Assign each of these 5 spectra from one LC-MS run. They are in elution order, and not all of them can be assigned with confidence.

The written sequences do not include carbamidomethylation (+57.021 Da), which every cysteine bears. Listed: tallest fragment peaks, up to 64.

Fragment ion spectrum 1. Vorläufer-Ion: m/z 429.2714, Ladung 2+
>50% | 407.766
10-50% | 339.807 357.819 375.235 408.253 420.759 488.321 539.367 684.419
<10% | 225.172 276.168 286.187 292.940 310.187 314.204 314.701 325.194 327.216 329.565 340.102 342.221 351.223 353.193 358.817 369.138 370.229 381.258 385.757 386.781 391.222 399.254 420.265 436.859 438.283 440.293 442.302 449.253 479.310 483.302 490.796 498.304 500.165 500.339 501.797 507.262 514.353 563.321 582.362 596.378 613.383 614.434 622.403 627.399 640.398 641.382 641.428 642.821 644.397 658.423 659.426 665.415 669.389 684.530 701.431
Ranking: unassigned

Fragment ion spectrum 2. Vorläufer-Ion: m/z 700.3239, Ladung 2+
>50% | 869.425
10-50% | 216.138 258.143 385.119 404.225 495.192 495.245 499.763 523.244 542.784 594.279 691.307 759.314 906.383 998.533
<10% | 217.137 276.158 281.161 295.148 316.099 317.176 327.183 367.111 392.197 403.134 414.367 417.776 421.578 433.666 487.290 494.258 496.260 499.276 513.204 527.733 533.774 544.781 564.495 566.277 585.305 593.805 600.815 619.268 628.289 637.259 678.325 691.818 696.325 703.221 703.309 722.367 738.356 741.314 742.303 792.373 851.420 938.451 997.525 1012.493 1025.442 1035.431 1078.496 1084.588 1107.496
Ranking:
  SKACFGAENLM[+15.9949]R (confidence 35%)
  anything else (confidence 65%)
Ion assignments: 678.33 [y5]; 216.14 [b2]; 594.28 [b5]; 1078.50 [b10]; 566.28 [a5]; 691.82 [precursor-17^2+]

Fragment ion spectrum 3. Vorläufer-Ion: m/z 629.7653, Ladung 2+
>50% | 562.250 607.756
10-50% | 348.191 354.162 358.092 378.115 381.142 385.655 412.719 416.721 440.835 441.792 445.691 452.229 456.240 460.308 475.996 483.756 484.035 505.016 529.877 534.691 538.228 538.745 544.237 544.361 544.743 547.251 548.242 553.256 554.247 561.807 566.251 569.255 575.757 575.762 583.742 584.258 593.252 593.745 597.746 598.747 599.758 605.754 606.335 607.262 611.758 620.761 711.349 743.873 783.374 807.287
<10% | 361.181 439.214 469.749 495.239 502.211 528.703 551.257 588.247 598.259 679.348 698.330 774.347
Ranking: none found

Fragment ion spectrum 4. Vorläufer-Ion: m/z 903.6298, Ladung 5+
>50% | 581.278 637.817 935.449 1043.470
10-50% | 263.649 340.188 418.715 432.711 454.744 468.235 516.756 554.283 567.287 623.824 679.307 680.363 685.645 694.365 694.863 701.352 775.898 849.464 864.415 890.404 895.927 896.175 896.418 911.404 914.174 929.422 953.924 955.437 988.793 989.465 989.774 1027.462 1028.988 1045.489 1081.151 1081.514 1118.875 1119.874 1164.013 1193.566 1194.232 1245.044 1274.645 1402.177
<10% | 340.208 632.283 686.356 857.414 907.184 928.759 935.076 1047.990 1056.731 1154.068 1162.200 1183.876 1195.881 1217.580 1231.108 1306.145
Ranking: no confident match

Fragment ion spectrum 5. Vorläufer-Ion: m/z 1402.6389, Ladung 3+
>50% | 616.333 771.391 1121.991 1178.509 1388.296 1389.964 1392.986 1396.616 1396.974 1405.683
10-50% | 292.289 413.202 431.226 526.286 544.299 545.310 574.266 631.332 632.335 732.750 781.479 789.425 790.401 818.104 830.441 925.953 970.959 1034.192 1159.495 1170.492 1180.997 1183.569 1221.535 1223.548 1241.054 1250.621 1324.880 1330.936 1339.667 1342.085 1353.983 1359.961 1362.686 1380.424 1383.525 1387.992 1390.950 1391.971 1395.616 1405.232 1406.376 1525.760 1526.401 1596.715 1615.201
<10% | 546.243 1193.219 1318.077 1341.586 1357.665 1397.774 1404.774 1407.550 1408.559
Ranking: unknown

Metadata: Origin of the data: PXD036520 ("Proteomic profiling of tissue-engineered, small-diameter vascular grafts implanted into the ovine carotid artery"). The biological source of the sample is Ovis aries. Proteomic profiling of biodegradable small-diameter tissue-engineered vascular grafts explanted from the sheep carotid artery after long-term implantation, to find molecular signatures of graft remodelling or failure. Grafts are compared with intact contralateral carotid arteries from the same animals. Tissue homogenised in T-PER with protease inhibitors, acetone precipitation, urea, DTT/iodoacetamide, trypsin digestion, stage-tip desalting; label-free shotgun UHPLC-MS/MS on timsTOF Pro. The digesting enzyme was trypsin. For these measurements the instrument was timsTOF Pro.